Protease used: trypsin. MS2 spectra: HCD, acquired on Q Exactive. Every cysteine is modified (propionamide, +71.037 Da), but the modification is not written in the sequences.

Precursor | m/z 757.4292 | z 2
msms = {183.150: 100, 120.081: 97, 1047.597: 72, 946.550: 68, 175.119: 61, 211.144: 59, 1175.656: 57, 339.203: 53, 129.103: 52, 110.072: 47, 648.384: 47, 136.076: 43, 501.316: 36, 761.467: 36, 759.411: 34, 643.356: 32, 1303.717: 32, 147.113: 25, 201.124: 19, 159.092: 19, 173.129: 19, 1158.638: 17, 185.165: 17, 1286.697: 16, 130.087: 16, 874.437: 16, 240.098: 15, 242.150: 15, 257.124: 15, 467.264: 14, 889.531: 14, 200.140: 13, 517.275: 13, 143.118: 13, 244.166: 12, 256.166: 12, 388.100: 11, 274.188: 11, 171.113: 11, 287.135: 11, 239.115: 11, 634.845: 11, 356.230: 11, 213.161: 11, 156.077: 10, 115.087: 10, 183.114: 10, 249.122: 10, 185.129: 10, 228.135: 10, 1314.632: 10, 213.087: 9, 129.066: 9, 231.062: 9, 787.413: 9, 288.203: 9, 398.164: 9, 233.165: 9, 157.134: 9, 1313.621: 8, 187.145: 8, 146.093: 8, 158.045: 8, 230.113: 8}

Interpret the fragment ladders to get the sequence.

Neutral precursor mass: 1512.844 Da, from m/z 757.4292 at charge 2+.

Stepping through the y ions from the C-terminus, beginning from water plus a proton (19.018):
y1 175.119: +156.101 = R
y2 274.188: +99.069 = V
y? 501.316: +227.128 = a gap consistent with A + R, or L/I + N, or Q + V
y? 648.384: +147.068 = F
y? 761.467: +113.083 = L/I
y? 889.531: +128.064 = Q
y? 946.550: +57.019 = G
y? 1047.597: +101.047 = T
y? 1175.656: +128.059 = Q
y? 1303.717: +128.061 = Q
From the end of the y ladder to the whole peptide (MH+): 210.13 = a gap consistent with L/I + P

b ladder from the N-terminus, baseline proton = 1.007:
b2 211.144: +210.137 = a gap consistent with L/I + P
b3 339.203: +128.059 = Q
b4 467.264: +128.061 = Q

Combined: [210.137]QQTGQLF[227.128]VR. These steps give only the mass of each gap. I and L are not distinguished.

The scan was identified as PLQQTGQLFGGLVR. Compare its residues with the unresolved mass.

PL weighs 210.137, for the gap of 210.137.
GGL weighs 227.127, for the gap of 227.128.
Peptide mass: 1512.841 Da (calculated).

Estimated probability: 0.99
Peak identities:
120.081: imm F
143.118: int GL-CO
171.113: int GL
175.119: y1+
183.150: a2+
185.165: int LV-CO
211.144: b2+
213.161: int LV
228.135: int GGL
230.113: int QT
242.150: int LQ
257.124: int QQ
274.188: y2+
287.135: int QTG
339.203: b3+
467.264: b4+
501.316: y5+
643.356: y12-H2O++
648.384: y6+
761.467: y7+
889.531: y8+
946.550: y9+
1047.597: y10+
1158.638: y11-NH3+
1175.656: y11+
1286.697: y12-NH3+
1303.717: y12+